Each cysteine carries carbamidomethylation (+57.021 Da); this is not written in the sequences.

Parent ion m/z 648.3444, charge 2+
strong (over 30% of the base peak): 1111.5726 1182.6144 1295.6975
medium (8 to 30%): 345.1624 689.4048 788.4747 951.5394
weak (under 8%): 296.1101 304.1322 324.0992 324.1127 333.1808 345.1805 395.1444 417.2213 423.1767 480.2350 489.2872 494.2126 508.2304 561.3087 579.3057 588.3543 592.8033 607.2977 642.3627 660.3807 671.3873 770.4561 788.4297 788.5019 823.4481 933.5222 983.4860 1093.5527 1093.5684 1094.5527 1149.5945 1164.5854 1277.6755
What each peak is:
y3 +GEK 333.1808
y4 +R 489.2872
y5 +V 588.3543
y6 +T 689.4048
y7 +V 788.4747
y8 +Y 951.5394
y9 +C 1111.5726
y10 +A 1182.6144
b3 +IAC 345.1624
b4 +Y 508.2304
b5 +V 607.2977
b10 1149.5945
y6-H2O 671.3873
y7-H2O 770.4561
y8-H2O 933.5222
y9-H2O 1093.5527
y9-NH3 1094.5527
y10-H2O 1164.5854
a4 480.2350
a5 579.3057
precursor 1295.6975
int. ACY 395.1444
int. CYV 423.1767
int. ACYV 494.2126
Match: IACYVTVRGEK
ID confidence: 0.99
Matched intensity: 91%; Cleavages seen: 9 of 10; Order not shown by the fragments: G9-E10

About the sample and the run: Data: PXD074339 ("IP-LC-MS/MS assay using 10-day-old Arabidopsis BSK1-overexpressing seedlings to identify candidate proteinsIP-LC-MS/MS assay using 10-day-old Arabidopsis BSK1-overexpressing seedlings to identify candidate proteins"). Source species: Arabidopsis thaliana. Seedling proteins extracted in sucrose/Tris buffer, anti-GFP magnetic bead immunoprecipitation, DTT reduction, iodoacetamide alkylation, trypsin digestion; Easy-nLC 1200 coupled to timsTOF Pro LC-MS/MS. Experimental condition: material: seedlings; time: 10 days; extract: anti-GFP immunoprecipitation. Cleavage enzyme: trypsin. The measurements used timsTOF Pro as the mass spectrometer and CID for fragmentation.